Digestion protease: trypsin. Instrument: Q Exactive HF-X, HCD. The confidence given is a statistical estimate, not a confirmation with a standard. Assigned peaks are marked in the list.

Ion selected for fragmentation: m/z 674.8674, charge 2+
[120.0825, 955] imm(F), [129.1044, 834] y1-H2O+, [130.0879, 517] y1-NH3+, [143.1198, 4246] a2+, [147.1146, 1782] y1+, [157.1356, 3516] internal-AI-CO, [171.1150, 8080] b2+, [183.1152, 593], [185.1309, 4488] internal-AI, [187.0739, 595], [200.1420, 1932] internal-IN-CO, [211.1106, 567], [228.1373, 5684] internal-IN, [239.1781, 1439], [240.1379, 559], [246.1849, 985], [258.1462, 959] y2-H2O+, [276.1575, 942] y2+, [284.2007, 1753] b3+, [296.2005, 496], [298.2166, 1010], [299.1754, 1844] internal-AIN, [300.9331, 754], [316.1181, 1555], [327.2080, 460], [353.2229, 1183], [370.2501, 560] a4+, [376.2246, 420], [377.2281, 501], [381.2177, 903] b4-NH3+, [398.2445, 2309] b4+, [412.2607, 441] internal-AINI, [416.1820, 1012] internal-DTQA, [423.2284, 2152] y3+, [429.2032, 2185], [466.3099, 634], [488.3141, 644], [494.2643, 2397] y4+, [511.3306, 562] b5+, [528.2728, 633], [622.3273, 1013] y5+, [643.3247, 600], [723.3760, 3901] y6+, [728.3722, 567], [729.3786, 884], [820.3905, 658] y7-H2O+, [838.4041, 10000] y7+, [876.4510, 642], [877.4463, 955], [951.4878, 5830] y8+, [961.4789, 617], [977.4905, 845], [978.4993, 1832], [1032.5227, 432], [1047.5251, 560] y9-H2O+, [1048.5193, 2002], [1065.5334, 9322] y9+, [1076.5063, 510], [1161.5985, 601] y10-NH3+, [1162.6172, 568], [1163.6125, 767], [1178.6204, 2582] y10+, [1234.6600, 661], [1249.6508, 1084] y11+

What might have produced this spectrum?
VAINIDTQAFEK
Posterior probability: 0.99